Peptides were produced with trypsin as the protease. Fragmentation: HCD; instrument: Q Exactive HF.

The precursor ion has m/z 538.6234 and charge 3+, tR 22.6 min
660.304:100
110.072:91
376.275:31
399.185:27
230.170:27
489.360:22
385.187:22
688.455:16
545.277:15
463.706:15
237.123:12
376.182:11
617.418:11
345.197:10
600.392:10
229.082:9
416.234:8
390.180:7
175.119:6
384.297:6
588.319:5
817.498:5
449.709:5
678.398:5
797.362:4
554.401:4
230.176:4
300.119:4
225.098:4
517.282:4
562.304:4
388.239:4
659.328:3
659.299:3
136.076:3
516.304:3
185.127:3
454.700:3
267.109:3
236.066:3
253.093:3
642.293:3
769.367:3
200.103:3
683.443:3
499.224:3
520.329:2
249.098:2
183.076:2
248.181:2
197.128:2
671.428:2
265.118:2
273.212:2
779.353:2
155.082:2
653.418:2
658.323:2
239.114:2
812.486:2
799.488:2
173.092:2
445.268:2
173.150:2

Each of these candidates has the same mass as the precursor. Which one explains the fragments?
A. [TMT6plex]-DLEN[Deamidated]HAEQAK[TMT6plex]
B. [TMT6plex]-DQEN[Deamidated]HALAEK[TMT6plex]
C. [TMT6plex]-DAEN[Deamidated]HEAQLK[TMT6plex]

Option C. Looking at matched b and y ions, we get 2 for A, 2 for B and 13 for C.

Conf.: 0.99
Interpreted peaks:
660.30  b4
110.07  immonium H
376.28  y1
399.19  b5(2+)
230.17  tag ion
489.36  y2
688.46  y4
545.28  b3
463.71  b6(2+)
617.42  y3
345.20  b1
600.39  y3-NH3
416.23  b2
390.18  b5-H2O(2+)
817.50  y5
797.36  b5
225.10  internal N[Deamidated]H-CO
517.28  a3
388.24  a2
454.70  b6-H2O(2+)
267.11  internal HE
253.09  internal N[Deamidated]H
642.29  b4-H2O
769.37  a5
200.10  internal AQ
499.22  b7(2+)
249.10  internal HE-H2O
671.43  y4-NH3
779.35  b5-H2O
239.11  internal HE-CO
799.49  y5-H2O